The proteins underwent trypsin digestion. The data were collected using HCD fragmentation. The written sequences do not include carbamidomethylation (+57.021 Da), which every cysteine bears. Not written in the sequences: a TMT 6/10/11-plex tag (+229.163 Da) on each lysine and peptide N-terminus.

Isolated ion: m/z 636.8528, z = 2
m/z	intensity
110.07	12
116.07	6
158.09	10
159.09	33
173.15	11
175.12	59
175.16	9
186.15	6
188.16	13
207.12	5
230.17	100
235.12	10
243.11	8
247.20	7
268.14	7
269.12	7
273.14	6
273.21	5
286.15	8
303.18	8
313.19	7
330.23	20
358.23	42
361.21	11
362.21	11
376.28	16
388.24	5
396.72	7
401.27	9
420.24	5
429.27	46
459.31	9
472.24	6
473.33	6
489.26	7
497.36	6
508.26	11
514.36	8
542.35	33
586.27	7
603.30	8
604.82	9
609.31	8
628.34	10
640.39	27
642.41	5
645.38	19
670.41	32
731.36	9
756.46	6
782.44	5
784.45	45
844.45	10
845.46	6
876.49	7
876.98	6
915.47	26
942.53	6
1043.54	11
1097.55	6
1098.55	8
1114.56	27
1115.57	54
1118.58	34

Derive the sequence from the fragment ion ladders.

Charge 2+ and m/z 636.8528 put the neutral mass of the precursor at 1271.691 Da.

y ladder (C-terminus first), start = water + proton (19.018):
y1 175.12: +156.10 = R
y2 303.18: +128.06 = Q
y4 603.30: +300.12 = possibly H + Y, or N + W (order not shown)
y5 731.36: +128.06 = Q
y6 844.45: +113.09 = L/I
y7 915.47: +71.02 = A
MH+ - last y ion: 357.23 = Q with the terminal +229.16

The b ladder begins at 1.007 (a proton) and is read from the N-terminus:
b1 358.23: +357.22 = Q with the terminal +229.16
b2 429.27: +71.04 = A
b3 542.35: +113.08 = L/I
b4 670.41: +128.06 = Q
b5 784.45: +114.04 = N
Gap between the last b ion and the whole peptide (MH+, less water): 470.24 = a stretch that the mass alone does not identify

Joining the ladders at b 784.45 and y 303.18: 186.08 = W

Result: QAIQNWQR, 1271.694 Da (calculated). Note that the steps do not separate L from I.

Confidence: confident
Identified fragments:
intact tag 230.17
y1 175.12
b2 429.27
b5 784.45
b1 358.23
imm(W) 159.09
b3 542.35
b4 670.41
y7 915.47
a1 330.23
parent-17^2 628.34
y6 844.45
y1-17 158.09
y5 731.36
a2 401.27
y4 603.30
y2 303.18
y2-17 286.15
int. QN 243.11
a3 514.36
int. AIQ 313.19
y4-17 586.27
a5 756.46